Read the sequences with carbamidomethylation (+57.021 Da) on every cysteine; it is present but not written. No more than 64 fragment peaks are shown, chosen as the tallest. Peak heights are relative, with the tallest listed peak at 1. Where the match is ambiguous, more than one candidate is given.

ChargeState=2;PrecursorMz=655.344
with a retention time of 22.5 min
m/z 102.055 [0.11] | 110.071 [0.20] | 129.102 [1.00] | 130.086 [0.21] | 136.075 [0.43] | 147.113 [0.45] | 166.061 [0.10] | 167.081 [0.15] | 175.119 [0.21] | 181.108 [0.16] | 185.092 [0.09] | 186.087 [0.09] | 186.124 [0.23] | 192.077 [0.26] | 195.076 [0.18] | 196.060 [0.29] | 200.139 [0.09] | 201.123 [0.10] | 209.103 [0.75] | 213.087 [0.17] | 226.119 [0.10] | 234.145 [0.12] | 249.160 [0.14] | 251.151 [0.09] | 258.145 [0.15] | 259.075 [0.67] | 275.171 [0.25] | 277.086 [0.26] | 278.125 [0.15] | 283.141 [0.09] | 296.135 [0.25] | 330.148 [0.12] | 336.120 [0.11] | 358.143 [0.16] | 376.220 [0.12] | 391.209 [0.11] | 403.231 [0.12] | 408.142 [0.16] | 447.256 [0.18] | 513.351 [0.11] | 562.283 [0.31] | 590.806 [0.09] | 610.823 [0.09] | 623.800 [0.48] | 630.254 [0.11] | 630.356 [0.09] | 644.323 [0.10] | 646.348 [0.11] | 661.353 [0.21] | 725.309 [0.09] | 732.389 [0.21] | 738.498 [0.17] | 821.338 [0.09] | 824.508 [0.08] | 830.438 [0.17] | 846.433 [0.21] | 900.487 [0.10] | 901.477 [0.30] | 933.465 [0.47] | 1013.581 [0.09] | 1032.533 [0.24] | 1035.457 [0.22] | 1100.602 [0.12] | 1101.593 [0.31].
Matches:
1. AHSIAAQ[Deamidated]GGINAAK	0.98
Modified residues: deamidation on Q7
Share of listed intensity explained: 35%
Backbone bonds with an ion: 7 of 13
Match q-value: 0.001
Protein match: succinate dehydrogenase (sdhA, A0A0S3UKA6)
Order taken from the database: A1-H2, A6-Q7, G8-I10, N11-A13
Assignments: {"147.113": "y_1", "403.231": "y_4", "630.356": "y_7", "830.438": "y_9", "901.477": "y_10", "1101.593": "y_12", "209.103": "b_2", "296.135": "b_3", "129.102": "y_1-H2O", "130.086": "y_1-NH3", "200.139": "y_2-H2O", "201.123": "y_2-NH3", "610.823": "y_13-H2O²⁺", "278.125": "b_3-H2O", "391.209": "b_4-H2O", "181.108": "a_2", "646.348": "precursor-H2O²⁺", "110.071": "Imm-H"}

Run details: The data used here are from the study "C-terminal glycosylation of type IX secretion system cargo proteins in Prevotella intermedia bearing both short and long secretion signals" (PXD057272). Sample organism: Prevotella intermedia ATCC 25611 = DSM 20706. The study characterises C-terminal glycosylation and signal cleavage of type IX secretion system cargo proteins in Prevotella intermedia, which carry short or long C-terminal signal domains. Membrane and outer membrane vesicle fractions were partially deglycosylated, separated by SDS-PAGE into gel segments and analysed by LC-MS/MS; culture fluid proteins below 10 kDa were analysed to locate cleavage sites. Sample details: strain: ATCC 25611; medium: brain-heart infusion and tryptic soy broth with hemin, vitamin K and cysteine; time: 24 h growth. Proteins were digested with trypsin. Spectra were acquired on Orbitrap Fusion Lumos.